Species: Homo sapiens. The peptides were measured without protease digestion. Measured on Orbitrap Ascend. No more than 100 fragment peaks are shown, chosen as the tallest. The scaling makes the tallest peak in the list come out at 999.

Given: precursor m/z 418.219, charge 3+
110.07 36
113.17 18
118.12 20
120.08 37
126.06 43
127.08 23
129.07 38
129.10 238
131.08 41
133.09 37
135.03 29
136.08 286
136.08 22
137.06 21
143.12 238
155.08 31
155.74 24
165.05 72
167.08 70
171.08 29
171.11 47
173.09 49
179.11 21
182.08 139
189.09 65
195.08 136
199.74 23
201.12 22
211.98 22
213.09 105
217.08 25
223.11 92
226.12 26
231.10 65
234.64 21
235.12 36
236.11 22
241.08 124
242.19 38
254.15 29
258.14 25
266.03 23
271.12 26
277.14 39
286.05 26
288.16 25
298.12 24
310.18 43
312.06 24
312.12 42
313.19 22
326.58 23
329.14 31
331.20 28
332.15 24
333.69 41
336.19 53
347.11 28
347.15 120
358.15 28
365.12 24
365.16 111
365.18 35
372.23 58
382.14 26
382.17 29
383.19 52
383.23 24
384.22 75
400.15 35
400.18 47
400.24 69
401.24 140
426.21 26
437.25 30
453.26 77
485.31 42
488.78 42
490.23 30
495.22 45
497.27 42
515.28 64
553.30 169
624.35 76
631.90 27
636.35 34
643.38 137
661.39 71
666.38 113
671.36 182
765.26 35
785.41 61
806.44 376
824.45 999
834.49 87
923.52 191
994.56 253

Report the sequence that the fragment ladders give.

The 3+ precursor ion, m/z 418.219, has neutral mass 1251.635 Da.

The y series goes from the C-terminus, and its starting value is water plus a proton (19.018):
y1 182.08: +163.06 = Y
y2 310.18: +128.10 = K
y4 553.30: +243.12 = a gap consistent with D + K, or G + W, or R + S
y5 666.38: +113.08 = L/I
y7 824.45: +158.07 = a gap consistent with A + S, or G + T
y8 923.52: +99.07 = V
y9 994.56: +71.04 = A
Intact peptide (MH+) less the final y ion: 258.08 = possibly E + E

Sequence with mass gaps: (258.08 Da)AV(158.07 Da)L(243.12 Da)KY. Leu and Ile weigh the same, so both are written L.

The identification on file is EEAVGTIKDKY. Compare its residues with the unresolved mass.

258.08 = EE (calculated 258.085)
158.07 = GT (calculated 158.069)
243.12 = KD (calculated 243.122)
Its calculated mass is 1251.635 Da, and the precursor gives 1251.635.

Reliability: very high, 99%
Fragment ions: [(824.45, "y7"), (806.44, "y7-H2O"), (136.08, "imm(Y)"), (994.56, "y9"), (143.12, "AV-CO internal"), (923.52, "y8"), (553.30, "y4"), (182.08, "y1"), (241.08, "b2-H2O"), (666.38, "y5"), (453.26, "y8-H2O²⁺"), (384.22, "y6²⁺"), (231.10, "a2"), (372.23, "KDK internal"), (171.11, "AV internal"), (310.18, "y2"), (488.78, "y9-H2O²⁺"), (485.31, "IKDK internal"), (312.12, "b3-H2O"), (333.69, "y5²⁺"), (242.19, "IK internal"), (258.14, "VGT internal")]